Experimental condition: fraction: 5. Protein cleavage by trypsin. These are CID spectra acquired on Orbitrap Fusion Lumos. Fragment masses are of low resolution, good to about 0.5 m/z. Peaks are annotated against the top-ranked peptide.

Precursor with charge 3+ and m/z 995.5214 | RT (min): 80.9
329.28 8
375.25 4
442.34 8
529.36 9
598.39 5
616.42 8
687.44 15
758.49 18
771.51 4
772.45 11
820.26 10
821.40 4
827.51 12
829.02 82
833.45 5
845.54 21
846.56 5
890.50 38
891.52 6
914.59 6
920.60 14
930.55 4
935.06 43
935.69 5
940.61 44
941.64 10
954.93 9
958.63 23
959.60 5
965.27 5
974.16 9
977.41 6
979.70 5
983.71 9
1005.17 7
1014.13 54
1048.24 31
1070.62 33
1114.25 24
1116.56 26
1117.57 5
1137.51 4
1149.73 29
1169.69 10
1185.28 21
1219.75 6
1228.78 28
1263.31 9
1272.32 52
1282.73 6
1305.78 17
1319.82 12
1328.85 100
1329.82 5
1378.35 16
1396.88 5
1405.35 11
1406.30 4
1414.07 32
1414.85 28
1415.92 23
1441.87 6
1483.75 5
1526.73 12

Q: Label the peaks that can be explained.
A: y3+ +LSR (375.25), y8+ (833.45), y9+ +G (890.50), y11+ +PE (1116.56), y15++ (772.45), y16++ +L (829.02), y20++ (1014.13), y21++ +L (1070.62), y22++ +S (1114.25), y23++ +A (1149.73), y24++ +A (1185.28), y25++ +S (1228.78), y26++ +S (1272.32), b1+ +(tmt)-V (329.28), b2+ +L (442.34), b3+ +S (529.36), b4+ +S (616.42), b5+ +A (687.44), b6+ +A (758.49), b7+ +S (845.54), b8+ +L (958.63), b13+ (1441.87), b17++ (935.06), b18++ +P (983.71), b19++ +E (1048.24), b25++ (1305.78), y15-NH3+ (1526.73), y20-H2O++ (1005.17), y25-H2O++ (1219.75), y26-H2O++ (1263.31), y27-H2O++ (1319.82), b4-H2O+ (598.39), b7-H2O+ (827.51), b8-H2O+ (940.61), b27-H2O++ (1396.88), y27++ or b12+ (1328.85), b7+ iso1 (846.56), y9+ iso1 (891.52), b8-H2O+ iso1 (941.64), b8+ iso1 (959.60), y11+ iso1 (1117.57)

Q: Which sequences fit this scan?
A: (tmt)-VLSSAASLPGSELPSSRPEGSQGGELSR
Estimated confidence: very high

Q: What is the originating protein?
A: Protein transport protein Sec16A (SEC16A, O15027), residues 2265 to 2292.